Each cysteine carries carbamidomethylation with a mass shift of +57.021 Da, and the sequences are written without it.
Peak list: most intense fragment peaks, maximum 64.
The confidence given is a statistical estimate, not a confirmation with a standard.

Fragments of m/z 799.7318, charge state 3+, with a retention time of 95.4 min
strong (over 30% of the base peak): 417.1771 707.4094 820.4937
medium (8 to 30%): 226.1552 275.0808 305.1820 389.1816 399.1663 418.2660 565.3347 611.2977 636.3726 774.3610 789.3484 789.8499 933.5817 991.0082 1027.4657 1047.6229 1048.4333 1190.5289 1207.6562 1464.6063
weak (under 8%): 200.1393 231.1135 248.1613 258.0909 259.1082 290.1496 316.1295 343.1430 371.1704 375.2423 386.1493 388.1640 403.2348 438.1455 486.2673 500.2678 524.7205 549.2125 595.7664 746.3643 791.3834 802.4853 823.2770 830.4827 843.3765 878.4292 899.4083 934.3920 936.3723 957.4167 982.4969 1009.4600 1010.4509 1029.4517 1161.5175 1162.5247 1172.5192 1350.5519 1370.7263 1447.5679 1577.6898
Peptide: [Gln->pyro-Glu]-QFGTPKPCQYCNIIAAFIGTK [0.99]
Molecular formula: C109H165N27O30S2
Theoretical neutral mass: 2396.1657 Da
Matched intensity: 86%
Backbone bonds with an ion: 16 of 20
Protein match: Protein FAM76B (FAM76B, Q5HYJ3)
Position in protein: 66-86
Observed mass: 2396.174 Da
Residues whose order the peaks leave open: Q1-F2, P5-K6, P7-C8, T20-K21
Assignments: PK internal at 226.1552, a2 at 231.1135, y2 at 248.1613, PC internal at 258.0909, b2 at 259.1082, CN internal at 275.0808, AAF internal at 290.1496, y3 at 305.1820, b3 at 316.1295, PCQ internal at 386.1493, CNI internal at 388.1640, a4 at 389.1816, b4-H2O at 399.1663, IAAF internal at 403.2348, b4 at 417.1771, y4 at 418.2660, YCN internal at 438.1455, PCQY internal at 549.2125, y5 at 565.3347, b10 2+ at 595.7664, PKPCQ internal at 611.2977, y6 at 636.3726, y7 at 707.4094, PKPCQY internal at 774.3610, b13 2+ at 789.3484, b13 2+ isotope at 789.8499, y8-H2O at 802.4853, y8 at 820.4937, y15 2+ at 878.4292, b8 at 899.4083, y9 at 933.5817, y17-NH3 2+ at 982.4969, y17 2+ at 991.0082, b9-H2O at 1009.4600, b9 at 1027.4657, y10 at 1047.6229, b10-H2O at 1172.5192, b10 at 1190.5289, y11 at 1207.6562, b11 at 1350.5519, y12 at 1370.7263, b12-NH3 at 1447.5679, b12 at 1464.6063, b13 at 1577.6898

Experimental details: Organism of origin: Homo sapiens. Sample conditions: strain: U2OS; treatment: hydroxyurea; time: 24 h; extract: His10-SUMO-2 conjugate purification (denaturing). Peptides were generated by digestion with trypsin. Fragmentation used: HCD.